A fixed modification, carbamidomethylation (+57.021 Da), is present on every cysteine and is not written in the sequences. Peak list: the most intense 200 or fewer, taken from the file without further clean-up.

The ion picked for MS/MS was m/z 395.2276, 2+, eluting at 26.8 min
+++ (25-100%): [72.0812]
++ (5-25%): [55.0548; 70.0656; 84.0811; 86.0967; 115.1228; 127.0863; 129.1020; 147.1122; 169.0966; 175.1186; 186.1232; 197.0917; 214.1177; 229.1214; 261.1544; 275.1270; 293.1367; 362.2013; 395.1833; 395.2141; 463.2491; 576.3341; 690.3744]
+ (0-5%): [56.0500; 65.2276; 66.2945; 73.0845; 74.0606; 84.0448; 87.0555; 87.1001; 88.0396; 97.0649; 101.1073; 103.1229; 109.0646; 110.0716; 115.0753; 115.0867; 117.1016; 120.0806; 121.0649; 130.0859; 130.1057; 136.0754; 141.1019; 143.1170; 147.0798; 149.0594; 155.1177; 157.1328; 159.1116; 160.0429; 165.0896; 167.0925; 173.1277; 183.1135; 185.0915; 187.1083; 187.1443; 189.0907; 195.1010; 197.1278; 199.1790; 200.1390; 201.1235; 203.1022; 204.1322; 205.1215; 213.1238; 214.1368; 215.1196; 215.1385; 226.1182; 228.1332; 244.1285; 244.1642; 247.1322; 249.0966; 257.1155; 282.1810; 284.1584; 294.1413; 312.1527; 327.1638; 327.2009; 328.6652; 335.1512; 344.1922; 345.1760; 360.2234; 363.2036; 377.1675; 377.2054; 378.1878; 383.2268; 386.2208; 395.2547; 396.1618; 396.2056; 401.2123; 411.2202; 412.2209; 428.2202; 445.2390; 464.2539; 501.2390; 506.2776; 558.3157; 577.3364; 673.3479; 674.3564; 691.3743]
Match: NVLTNTK
Probability: 0.80
Competing matches: NVLTTNK [0.10]
Precursor neutral mass: 788.441 Da
What each peak is, assuming the first:
y1 147.1122
y3 362.2013
y4 463.2491
y5 576.3341
b2 214.1177
b3 327.2009
y1-H2O 129.1020
y1-NH3 130.0859
y3-H2O 344.1922
y3-NH3 345.1760
y4-H2O 445.2390
b2-NH3 197.0917
b4-NH3 411.2202
a1 87.0555
a2 186.1232
parent-H2O 2+ 386.2208
internal LT-CO 187.1443
internal LT-H2O 197.1278
internal LT 215.1385
immonium V 72.0812
immonium T 74.0606
immonium K-NH3 84.0811
immonium L/I 86.0967
immonium K 101.1073
immonium V M+1 73.0845
immonium L/I M+1 87.1001
y1-H2O M+1 130.1057
b2 M+1 215.1196
y3 M+1 363.2036
y4 M+1 464.2539
y5 M+1 577.3364

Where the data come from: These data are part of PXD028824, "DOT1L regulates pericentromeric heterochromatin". organism=Mus musculus. Recorded for this sample: material: embryonic stem cells. The protease here was trypsin. Instrument = Q Exactive Plus.